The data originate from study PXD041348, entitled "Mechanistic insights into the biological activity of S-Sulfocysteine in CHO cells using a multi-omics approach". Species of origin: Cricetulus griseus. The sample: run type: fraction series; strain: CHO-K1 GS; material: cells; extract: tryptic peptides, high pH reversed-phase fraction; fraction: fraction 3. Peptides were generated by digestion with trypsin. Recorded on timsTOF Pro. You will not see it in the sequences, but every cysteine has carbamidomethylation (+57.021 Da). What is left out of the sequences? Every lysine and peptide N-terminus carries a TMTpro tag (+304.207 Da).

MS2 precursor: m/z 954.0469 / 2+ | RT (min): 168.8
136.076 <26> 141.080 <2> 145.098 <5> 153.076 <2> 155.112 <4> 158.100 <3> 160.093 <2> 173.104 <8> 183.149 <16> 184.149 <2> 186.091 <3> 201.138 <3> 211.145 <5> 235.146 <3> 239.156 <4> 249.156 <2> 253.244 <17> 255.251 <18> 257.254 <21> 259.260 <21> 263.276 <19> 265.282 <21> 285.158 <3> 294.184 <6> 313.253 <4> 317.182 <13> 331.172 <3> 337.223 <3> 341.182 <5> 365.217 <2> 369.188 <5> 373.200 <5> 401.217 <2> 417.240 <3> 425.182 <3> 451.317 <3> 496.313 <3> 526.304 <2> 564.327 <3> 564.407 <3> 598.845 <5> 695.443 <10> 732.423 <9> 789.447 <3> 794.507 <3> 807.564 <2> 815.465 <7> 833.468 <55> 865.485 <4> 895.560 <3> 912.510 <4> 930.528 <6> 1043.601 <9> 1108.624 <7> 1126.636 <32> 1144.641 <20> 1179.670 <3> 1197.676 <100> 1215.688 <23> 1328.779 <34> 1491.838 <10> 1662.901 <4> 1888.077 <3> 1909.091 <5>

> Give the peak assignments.
317.182  y3+
732.423  b4+
833.468  b5+
930.528  b6+
1043.601  b7+
1144.641  b8+
1215.688  b9+
1328.779  b10+
1491.838  b11+
815.465  b5-H2O+
912.510  b6-H2O+
1126.636  b8-H2O+
1197.676  b9-H2O+
183.149  internal PL-CO
211.145  internal PL
285.158  internal VAN
496.313  internal PLTAL
136.076  Imm-Y

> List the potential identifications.
1. VAEQTPLTALYVANL (confidence 99%)